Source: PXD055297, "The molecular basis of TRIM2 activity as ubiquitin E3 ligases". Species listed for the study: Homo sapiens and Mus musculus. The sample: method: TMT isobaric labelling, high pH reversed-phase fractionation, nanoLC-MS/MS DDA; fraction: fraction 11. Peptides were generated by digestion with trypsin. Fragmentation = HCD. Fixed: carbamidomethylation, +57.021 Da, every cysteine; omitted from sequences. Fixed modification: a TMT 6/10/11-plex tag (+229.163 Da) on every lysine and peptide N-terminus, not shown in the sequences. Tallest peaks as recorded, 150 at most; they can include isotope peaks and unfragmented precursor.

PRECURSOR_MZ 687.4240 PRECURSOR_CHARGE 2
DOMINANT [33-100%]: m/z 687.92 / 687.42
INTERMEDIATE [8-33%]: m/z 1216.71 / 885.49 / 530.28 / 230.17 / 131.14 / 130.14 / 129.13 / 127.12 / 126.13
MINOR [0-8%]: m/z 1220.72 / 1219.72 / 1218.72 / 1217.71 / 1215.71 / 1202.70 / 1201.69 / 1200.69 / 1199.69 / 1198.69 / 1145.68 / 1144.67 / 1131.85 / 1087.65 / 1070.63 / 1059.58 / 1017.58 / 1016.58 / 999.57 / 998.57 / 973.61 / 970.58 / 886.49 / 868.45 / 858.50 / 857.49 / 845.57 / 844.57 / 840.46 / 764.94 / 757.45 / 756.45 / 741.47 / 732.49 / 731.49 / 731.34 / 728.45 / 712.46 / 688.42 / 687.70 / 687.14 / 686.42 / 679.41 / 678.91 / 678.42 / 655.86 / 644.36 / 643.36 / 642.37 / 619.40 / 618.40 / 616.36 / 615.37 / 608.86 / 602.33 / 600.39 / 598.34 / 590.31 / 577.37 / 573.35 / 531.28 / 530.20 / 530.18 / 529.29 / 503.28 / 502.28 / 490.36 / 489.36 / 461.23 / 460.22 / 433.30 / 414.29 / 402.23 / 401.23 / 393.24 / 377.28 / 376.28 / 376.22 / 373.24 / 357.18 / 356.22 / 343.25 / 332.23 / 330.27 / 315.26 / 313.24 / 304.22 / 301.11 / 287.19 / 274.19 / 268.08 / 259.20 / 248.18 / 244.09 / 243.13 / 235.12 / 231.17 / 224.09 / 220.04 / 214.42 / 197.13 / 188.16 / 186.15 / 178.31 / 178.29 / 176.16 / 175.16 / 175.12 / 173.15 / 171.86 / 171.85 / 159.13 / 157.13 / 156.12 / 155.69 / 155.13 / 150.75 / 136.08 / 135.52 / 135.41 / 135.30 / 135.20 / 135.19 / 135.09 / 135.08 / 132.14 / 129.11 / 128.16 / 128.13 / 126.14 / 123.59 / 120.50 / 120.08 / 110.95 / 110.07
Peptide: GNEILELK [0.99]
Molecular formula: C56[13C]8H110N12[15N]2O18
Calculated mass: 1372.8332 Da
Ion assignments: {"687.42": "precursor 2+", "687.92": "precursor 2+ 13C", "131.14": "tag reporter", "126.13": "tag reporter", "230.17": "whole tag", "127.12": "tag reporter", "130.14": "tag reporter", "530.28": "b3", "129.13": "tag reporter", "885.49": "b6", "376.28": "y1", "643.36": "b4", "128.13": "tag reporter", "731.49": "y4", "489.36": "y2", "756.45": "b5", "618.40": "y3", "678.91": "precursor-NH3 2+", "998.57": "b7", "502.28": "a3", "844.57": "y5", "678.42": "precursor-H2O 2+", "886.49": "b6 13C", "401.23": "b2", "287.19": "b1", "688.42": "precursor 2+ 13C2", "615.37": "a4", "644.36": "b4 13C", "857.49": "a6", "999.57": "b7 13C", "679.41": "precursor-NH3 2+ 13C", "531.28": "b3 13C", "757.45": "b5 13C", "490.36": "y2 13C", "732.49": "y4 13C", "973.61": "y6", "373.24": "a2", "1087.65": "y7", "845.57": "y5 13C", "728.45": "a5", "377.28": "y1 13C", "619.40": "y3 13C", "231.17": "whole tag 13C", "600.39": "y3-H2O", "259.20": "a1", "503.28": "a3 13C", "132.14": "tag reporter 13C", "858.50": "a6 13C", "1070.63": "y7-NH3", "970.58": "a7", "244.09": "int NE", "243.13": "int EI", "356.22": "int EIL", "357.18": "int NEI"}